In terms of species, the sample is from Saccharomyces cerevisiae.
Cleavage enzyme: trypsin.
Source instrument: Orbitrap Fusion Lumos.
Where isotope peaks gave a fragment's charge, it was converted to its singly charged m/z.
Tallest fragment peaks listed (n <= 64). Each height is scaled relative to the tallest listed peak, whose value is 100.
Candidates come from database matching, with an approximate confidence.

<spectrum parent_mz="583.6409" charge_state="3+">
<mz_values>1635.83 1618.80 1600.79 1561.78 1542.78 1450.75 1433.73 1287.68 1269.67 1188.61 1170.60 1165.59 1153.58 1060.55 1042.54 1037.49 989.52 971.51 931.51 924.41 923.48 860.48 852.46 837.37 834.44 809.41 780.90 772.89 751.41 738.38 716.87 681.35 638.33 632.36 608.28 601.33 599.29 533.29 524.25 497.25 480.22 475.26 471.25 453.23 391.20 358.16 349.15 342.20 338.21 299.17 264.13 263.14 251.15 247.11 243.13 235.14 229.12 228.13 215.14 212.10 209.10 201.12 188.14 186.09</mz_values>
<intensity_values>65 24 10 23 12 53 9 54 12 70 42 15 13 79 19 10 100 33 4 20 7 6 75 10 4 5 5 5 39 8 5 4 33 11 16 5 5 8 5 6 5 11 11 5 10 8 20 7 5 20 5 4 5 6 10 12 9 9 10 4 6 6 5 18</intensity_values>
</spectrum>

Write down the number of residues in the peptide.
15 residues long.

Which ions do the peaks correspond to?
186.09 GQ internal, 209.10 AH internal, 215.14 TL internal, 228.13 VQ internal, 235.14 YV-CO internal, 263.14 YV internal, 299.17 b3, 349.15 GQY internal, 391.20 QYV internal, 475.26 y4, 638.33 y5, 716.87 y12-H2O 2+, 751.41 y6, 780.90 y13-H2O 2+, 809.41 y14-H2O 2+, 834.44 y7-H2O, 852.46 y7, 971.51 y8-H2O, 989.52 y8, 1042.54 y9-H2O, 1060.55 y9, 1170.60 y10-H2O, 1188.61 y10, 1269.67 y11-H2O, 1287.68 y11, 1450.75 y12, 1561.78 y13-NH3, 1618.80 y14-NH3, 1635.83 y14

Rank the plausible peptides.
LGQYVQAHTLYNSVR
Reliability: 99%

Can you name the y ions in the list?
y4, y5, y6, y7, y8, y9, y10, y11, y12 and y14.

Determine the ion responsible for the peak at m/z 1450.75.
The peak at m/z 1450.75 is assigned to y12, which represents the last 12 residues (YVQAHTLYNSVR), charge 1+.

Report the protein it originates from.
Probable proteasome subunit alpha type-7 (PRE10, P21242), residues 116 to 130.